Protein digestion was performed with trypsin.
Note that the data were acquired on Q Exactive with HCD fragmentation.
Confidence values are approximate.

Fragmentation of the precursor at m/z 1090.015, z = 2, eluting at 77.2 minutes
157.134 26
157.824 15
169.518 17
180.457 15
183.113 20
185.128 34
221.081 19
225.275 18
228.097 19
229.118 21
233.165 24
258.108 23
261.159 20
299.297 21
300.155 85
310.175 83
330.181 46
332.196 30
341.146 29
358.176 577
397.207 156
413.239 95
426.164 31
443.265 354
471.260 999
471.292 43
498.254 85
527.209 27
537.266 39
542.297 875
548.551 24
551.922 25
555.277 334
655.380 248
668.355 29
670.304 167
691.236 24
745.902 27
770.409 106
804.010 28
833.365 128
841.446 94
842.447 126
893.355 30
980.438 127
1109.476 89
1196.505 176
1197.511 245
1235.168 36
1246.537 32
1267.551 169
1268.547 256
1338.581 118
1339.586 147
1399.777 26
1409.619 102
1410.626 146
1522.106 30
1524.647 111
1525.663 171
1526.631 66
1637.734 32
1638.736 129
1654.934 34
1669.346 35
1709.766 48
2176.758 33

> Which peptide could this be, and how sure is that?
1) [Gln->pyro-Glu]-QVFLALDAAASEFYDGTSYK - high, 99%

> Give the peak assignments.
internal LA-CO	157.134
a2	183.113
internal LA	185.128
internal LD	229.118
internal FL-CO	233.165
internal DAA	258.108
internal FL	261.159
internal ALD	300.155
y2	310.175
a3	330.181
internal FLA	332.196
b3-NH3	341.146
b3	358.176
y3	397.207
internal LALD	413.239
internal FYD	426.164
a4	443.265
b4	471.260
y4	498.254
internal SEFY	527.209
y5-H2O	537.266
b5	542.297
y5	555.277
b6	655.380
y6	670.304
b7	770.409
y7	833.365
b8	841.446
y8	980.438
y9	1109.476
y10	1196.505
y10 isotope	1197.511
y11	1267.551
y11 isotope	1268.547
y12	1338.581
y12 isotope	1339.586
y13	1409.619
y13 isotope	1410.626
y14	1524.647
y14 isotope	1525.663
y15	1637.734

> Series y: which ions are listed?
y2, y3, y4, y5, y6, y7, y8, y9, y10, y11, y12, y13, y14 and y15.

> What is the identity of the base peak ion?
That peak, m/z 471.260, is b4: the first 4 residues (QVFL), charge 1+.

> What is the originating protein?
Enolase (eno, B5Y9E0, Coprothermobacter proteolyticus), residues 240 to 259.